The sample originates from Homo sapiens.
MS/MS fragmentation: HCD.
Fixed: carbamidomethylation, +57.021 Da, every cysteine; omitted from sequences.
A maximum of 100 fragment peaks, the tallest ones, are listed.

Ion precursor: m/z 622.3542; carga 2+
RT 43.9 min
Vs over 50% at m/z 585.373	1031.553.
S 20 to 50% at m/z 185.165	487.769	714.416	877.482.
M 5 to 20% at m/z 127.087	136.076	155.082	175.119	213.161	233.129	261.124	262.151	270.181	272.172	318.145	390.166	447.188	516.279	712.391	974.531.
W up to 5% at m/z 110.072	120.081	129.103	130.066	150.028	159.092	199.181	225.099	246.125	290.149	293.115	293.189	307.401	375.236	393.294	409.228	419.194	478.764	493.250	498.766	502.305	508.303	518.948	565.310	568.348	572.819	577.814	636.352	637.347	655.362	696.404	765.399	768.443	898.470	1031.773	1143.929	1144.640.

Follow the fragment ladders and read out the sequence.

At charge 2+, a precursor m/z of 622.3542 gives a neutral mass of 1242.694 Da.

y series | from C-terminus | start H2O + H+ (19.018):
y1 175.119: +156.101 = R
y2 262.151: +87.032 = S
y3 375.236: +113.085 = L/I
y5 585.373: +210.137 = a mass that would fit L/I + P
y6 714.416: +129.043 = E
y7 877.482: +163.066 = Y
y8 974.531: +97.049 = P
y9 1031.553: +57.022 = G
y10 1144.640: +113.087 = L/I
What is left from the last y ion to MH+: 99.06 = V

b series, N-terminal end first, starting from the mass of a proton (1.007):
b2 213.161: +212.154 = a mass that would fit L/I + V
b3 270.181: +57.020 = G

These steps get as far as VLGPYE<gap 210.137>LSR, leaving the gaps open. Each L may be isoleucine.

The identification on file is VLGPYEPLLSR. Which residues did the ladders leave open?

PL weighs 210.137, for the gap of 210.137.
Total: 1242.697 Da calculated, 1242.694 Da from the precursor.

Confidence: very high
Interpreted peaks:
ion	m/z
y1	175.119
y2	262.151
y3	375.236
y5	585.373
y5++	293.189
y6	714.416
y7	877.482
y8	974.531
y8++	487.769
y9	1031.553
y9++	516.279
y10	1144.640
y10++	572.819
b2	213.161
b3	270.181
y5-NH3	568.348
y6-H2O	696.404
y8-H2O++	478.764
a2	185.165
internal GP-CO	127.087
internal GP	155.082
internal PY-CO	233.129
internal PY	261.124
internal YE	293.115
internal GPY	318.145
internal PYE	390.166
internal GPYE	447.188
imm(Y)	136.076